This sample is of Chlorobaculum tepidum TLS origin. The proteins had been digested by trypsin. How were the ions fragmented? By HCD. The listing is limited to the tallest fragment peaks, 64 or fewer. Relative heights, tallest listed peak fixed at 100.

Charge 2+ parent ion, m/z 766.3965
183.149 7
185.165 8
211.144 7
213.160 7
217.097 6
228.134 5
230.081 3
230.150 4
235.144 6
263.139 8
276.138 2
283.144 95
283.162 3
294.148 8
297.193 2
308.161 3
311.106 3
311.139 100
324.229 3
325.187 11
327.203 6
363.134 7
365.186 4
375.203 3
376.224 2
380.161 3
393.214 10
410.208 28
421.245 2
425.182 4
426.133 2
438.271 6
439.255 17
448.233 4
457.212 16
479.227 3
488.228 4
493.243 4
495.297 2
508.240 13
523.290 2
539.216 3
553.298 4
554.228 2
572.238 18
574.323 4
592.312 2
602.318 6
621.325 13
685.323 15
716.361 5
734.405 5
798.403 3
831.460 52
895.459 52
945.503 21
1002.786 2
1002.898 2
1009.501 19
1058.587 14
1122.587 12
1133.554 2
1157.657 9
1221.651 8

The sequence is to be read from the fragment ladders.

The neutral mass calculated from the precursor m/z 766.3965 and charge 2+ is 1530.778 Da.

y ions read from the C-terminal end; the starting point is water plus a proton (19.018):
y2 294.148: +275.130 = a mass that would fit F + Q, or K + M(+15.99)
y3 457.212: +163.064 = Y
y4 572.238: +115.026 = D
y5 685.323: +113.085 = L/I
y6 798.403: +113.080 = L/I
y7 895.459: +97.056 = P
y8 1009.501: +114.042 = N
y9 1122.587: +113.086 = L/I
y10 1221.651: +99.064 = V
Delta (MH+ - last y): 310.13 = a mass that would fit F + Y

The b series goes from the N-terminus, and its starting value is a proton (1.007):
b2 311.139: +310.132 = a mass that would fit F + Y
b3 410.208: +99.069 = V
b4 523.290: +113.082 = L/I

Reading, N- to C-terminus: {310.132}VLNPLLDY{275.130} (unresolved stretches are given as masses). Any L could be I.

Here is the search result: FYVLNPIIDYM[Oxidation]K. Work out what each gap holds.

- FY: calculated 310.132, observed 310.132
- M[Oxidation]K: calculated 275.130, observed 275.130
Total: 1530.779 Da calculated, 1530.778 Da from the precursor.

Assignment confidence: 0.99
Peaks accounted for: 311.14: b2, 283.14: a2, 895.46: y7, 831.46: y7-CH4SO, 410.21: b3, 945.50: y8-CH4SO, 1009.50: y8, 572.24: y4, 439.26: int(PIID), 457.21: y3, 685.32: y5, 1058.59: y9-CH4SO, 621.33: y5-CH4SO, 508.24: y4-CH4SO, 1122.59: y9, 325.19: int(LNP), 393.21: y3-CH4SO, 1157.66: y10-CH4SO, 294.15: y2, 1221.65: y10, 185.17: int(VL-CO), 263.14: int(YV), 183.15: int(PI-CO), 211.14: int(PI), 213.16: int(VL), 235.14: int(YV-CO), 438.27: int(LNPI), 327.20: int(VLN), 602.32: int(PIIDY), 228.13: int(LN), 734.41: y6-CH4SO, 230.15: y2-CH4SO, 448.23: y7++, 324.23: int(PII), 311.11: int(YM[Oxidation]), 798.40: y6, 539.22: int(IDYM[Oxidation]), 376.22: int(YVL), 426.13: int(DYM[Oxidation]), 523.29: b4, 554.23: y4-H2O, 495.30: a4, 276.14: y2-H2O